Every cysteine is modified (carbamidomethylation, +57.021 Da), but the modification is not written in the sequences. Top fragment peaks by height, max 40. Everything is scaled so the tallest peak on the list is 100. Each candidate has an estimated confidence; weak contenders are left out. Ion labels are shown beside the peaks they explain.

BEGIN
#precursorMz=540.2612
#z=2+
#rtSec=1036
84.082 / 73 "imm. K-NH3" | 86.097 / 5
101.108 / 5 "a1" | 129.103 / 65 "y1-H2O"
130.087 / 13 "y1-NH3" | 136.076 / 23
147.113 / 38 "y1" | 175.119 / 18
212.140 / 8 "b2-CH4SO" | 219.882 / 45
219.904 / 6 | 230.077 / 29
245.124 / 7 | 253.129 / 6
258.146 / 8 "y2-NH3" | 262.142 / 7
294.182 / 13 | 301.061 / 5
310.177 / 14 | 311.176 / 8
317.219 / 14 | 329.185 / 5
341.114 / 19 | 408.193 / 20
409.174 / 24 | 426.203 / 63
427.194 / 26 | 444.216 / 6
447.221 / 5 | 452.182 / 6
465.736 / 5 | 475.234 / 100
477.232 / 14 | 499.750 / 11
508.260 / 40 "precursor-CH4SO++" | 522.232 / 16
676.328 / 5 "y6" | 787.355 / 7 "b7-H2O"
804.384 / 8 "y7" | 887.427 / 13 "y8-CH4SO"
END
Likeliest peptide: KM[+15.9949]QGETNQK (fairly confident)
Theoretical neutral mass: 1078.5077 Da
Precursor mass error: +0.1 ppm
Matched intensity: 35%
Cleavages seen: 3 of 8
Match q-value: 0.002
Neutral mass: 1078.508 Da
Stretches of unproven order: K1-M2, G4-Q8

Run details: Sample organism: Drosophila melanogaster. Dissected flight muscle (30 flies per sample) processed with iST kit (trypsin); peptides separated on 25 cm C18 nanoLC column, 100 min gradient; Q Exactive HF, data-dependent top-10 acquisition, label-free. Recorded for this sample: material: flight muscle. Protein cleavage by trypsin. Fragmentation by HCD; spectra measured on Q Exactive HF.